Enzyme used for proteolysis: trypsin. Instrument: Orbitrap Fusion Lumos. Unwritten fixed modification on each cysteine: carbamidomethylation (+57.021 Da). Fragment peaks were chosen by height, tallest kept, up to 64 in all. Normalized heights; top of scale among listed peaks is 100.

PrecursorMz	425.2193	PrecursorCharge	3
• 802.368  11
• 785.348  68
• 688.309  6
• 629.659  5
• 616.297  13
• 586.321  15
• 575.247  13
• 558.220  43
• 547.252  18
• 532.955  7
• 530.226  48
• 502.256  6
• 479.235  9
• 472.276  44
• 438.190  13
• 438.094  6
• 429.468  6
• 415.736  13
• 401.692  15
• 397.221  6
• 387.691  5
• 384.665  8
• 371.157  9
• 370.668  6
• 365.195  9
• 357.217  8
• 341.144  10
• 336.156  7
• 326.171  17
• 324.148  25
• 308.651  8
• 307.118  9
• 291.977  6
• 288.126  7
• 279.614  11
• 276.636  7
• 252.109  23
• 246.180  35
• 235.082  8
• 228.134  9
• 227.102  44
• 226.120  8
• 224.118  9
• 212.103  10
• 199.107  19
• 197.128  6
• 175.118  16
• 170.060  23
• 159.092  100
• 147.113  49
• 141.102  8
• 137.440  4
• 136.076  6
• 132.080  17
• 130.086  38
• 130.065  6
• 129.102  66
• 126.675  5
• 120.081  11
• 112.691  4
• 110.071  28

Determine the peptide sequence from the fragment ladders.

The precursor m/z of 425.2193 at charge 3+ translates to a neutral mass of 1272.636 Da.

y series, read from the C-terminus, starting from water plus a proton (19.018):
y1 147.113: +128.095 = K
y2 246.180: +99.067 = V
y4 472.276: +226.096 = a gap, perhaps E + P
y5 586.321: +114.045 = N
Step from the final y ion to the whole peptide (MH+): 687.32 = residues not identified by this step

b series (read from the N-terminus; start 1.007, a proton):
b2 324.148: +323.141 = a gap, perhaps H + W
b3 438.190: +114.042 = N
b4 575.247: +137.057 = H
b6 802.368: +227.121 = a gap, perhaps A + R, or L/I + N, or Q + V

Joining the ladders at b 575.247 and y 586.321: 113.08 = L/I

Reading, N- to C-terminus: <323.141>NHLN<226.096>VK (unresolved stretches are given as masses). Mass does not tell L from I, so L stands for either.

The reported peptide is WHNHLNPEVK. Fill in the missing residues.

WH weighs 323.138, for the gap of 323.141.
PE weighs 226.095, for the gap of 226.096.
Its calculated mass is 1272.636 Da, and the precursor gives 1272.636.

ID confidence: 99%
Fragment matches:
ion	m/z
H immonium	110.071
y1-18	129.102
y1-17	130.086
y1	147.113
W immonium	159.092
int(PE-28)	199.107
int(NP)	212.103
int(PE)	227.102
int(LN)	228.134
y2	246.180
int(HN)	252.109
b4-17^2	279.614
b4^2	288.126
b2	324.148
int(PEV)	326.171
b5-17^2	336.156
int(NPE)	341.144
y3-18	357.217
int(NHL)	365.195
b6^2	401.692
b3	438.190
y4	472.276
int(NHLN)	479.235
a4	547.252
b4-17	558.220
b4	575.247
y5	586.321
b6-17	785.348
b6	802.368